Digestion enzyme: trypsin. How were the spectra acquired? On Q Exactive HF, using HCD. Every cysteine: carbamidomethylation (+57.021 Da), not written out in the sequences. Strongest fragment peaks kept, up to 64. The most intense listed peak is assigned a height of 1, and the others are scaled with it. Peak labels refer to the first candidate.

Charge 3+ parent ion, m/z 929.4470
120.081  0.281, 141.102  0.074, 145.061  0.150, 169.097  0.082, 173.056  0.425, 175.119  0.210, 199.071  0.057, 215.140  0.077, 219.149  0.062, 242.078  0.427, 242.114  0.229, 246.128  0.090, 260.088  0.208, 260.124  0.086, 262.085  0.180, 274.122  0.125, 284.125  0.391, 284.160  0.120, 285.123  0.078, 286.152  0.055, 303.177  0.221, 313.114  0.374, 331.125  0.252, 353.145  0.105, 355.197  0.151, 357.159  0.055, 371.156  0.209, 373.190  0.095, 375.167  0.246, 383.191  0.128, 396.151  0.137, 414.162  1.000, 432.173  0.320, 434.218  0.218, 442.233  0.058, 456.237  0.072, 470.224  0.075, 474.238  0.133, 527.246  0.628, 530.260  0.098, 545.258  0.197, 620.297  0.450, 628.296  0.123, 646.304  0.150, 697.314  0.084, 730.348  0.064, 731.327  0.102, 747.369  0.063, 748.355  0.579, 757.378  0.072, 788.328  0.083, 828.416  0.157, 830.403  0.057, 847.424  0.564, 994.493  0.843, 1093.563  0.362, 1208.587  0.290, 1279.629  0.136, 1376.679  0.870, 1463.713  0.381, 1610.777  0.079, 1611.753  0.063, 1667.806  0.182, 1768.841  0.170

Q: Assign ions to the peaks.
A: 175.119 y1; 303.177 y2; 434.218 y3; 620.297 y4; 748.355 y5; 847.424 y6; 994.493 y7; 1093.563 y8; 1208.587 y9; 1279.629 y10; 1376.679 y11; 1463.713 y12; 1610.777 y13; 1667.806 y14; 1768.841 y15; 173.056 b1; 260.088 b2; 331.125 b3; 432.173 b4; 545.258 b5; 646.304 b6; 286.152 y2-NH3; 731.327 y5-NH3; 830.403 y6-NH3; 242.078 b2-H2O; 313.114 b3-H2O; 414.162 b4-H2O; 527.246 b5-H2O; 628.296 b6-H2O; 788.328 b7-H2O; 145.061 a1; 141.102 int. PA-CO; 169.097 int. PA; 215.140 int. TI; 242.114 int. SAT-H2O; 246.128 int. CL-CO; 260.124 int. SAT; 262.085 int. TC; 274.122 int. CL; 284.125 int. PAD; 357.159 int. ITC-H2O; 371.156 int. SPAD; 373.190 int. CLV; 375.167 int. ITC; 383.191 int. PADV; 474.238 int. TCLV; 530.260 int. PADVF; 120.081 F immonium

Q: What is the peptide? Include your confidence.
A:
1. [Carbamyl]-ESATITCLVTGFSPADVFVQWMQR - 90%